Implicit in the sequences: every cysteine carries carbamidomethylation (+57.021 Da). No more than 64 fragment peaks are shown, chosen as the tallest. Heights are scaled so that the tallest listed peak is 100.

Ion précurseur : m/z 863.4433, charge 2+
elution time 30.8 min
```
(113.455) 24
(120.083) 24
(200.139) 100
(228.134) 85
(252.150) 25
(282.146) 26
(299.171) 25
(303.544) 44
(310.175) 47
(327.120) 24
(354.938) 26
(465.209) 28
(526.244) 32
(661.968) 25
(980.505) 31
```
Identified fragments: {"310.175": "y2 +YK", "526.244": "y4 +SE", "980.505": "y9", "228.134": "b2 +NL", "299.171": "b3 +A", "282.146": "b3-NH3", "200.139": "a2", "120.083": "F immonium"}
Likeliest peptide: NLASNFVGNAVISEYK (90%)
PTMs: none
Bond coverage: 5 of 15
From protein: Ribosomal protein L35Ae (H312_01044, A0A059F2Y8)
Protein's organism: Anncaliia algerae

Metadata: Sample origin: Anncaliia algerae. Experimental condition: material: purified polar tubes from germinated spores; extract: sequential extract: 2.5% SDS, then 2.5% SDS with 100 mM DTT. The digest was prepared with trypsin. Fragmentation: HCD; instrument: Q Exactive HF.